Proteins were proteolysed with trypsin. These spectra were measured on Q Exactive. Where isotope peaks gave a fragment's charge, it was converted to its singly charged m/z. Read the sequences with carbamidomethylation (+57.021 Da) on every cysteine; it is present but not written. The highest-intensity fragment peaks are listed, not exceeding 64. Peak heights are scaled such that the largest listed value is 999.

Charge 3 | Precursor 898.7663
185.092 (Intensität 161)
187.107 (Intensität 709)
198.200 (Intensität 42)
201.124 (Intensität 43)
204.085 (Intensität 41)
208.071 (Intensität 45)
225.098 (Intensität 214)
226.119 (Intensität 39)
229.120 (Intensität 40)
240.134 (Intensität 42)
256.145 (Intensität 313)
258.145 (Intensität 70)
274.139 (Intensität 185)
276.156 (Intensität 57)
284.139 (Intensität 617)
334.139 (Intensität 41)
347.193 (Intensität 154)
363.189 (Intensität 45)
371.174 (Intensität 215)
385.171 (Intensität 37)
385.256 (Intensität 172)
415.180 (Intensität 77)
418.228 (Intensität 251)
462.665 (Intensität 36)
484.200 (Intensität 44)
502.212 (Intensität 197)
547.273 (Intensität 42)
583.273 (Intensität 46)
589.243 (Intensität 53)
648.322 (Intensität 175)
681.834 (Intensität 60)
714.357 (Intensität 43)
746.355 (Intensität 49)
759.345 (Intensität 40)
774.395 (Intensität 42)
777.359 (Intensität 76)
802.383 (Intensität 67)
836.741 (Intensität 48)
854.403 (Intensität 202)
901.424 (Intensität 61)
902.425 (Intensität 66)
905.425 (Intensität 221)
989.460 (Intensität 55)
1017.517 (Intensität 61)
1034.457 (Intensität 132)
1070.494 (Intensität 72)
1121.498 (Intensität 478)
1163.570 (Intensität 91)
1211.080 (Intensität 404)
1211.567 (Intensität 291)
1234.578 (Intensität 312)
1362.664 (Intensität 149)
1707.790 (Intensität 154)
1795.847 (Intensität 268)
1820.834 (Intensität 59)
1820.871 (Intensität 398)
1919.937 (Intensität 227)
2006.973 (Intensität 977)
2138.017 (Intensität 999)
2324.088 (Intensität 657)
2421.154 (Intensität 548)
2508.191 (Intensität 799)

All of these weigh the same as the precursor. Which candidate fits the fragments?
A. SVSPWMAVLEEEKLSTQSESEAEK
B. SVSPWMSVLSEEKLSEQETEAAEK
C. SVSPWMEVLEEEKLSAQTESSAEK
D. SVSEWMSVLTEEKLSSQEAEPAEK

Best fit: B
Count the b and y ions that match: 11 for A, 25 for B, 10 for C and 8 for D.

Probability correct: 99%
Interpreted peaks:
mz,ion
185.09,internal-SP
187.11,b2
201.12,internal-LS
256.15,internal-PW-CO
258.15,y2-H2O
274.14,b3
276.16,y2
284.14,internal-PW
347.19,y3
371.17,internal-SPW
415.18,internal-PWM
418.23,y4
502.21,internal-SPWM
547.27,y5
648.32,y6
681.83,y12^2+
746.36,y13^2+
759.35,y7-H2O
777.36,y7
802.38,y14-NH3^2+
854.40,y15^2+
902.43,y16-NH3^2+
905.43,y8
1034.46,y9
1121.50,y10
1211.08,y21^2+
1234.58,y11
1362.66,y12
1707.79,y15
1820.87,y16
1919.94,y17
2006.97,y18
2138.02,y19
2324.09,y20
2421.15,y21
2508.19,y22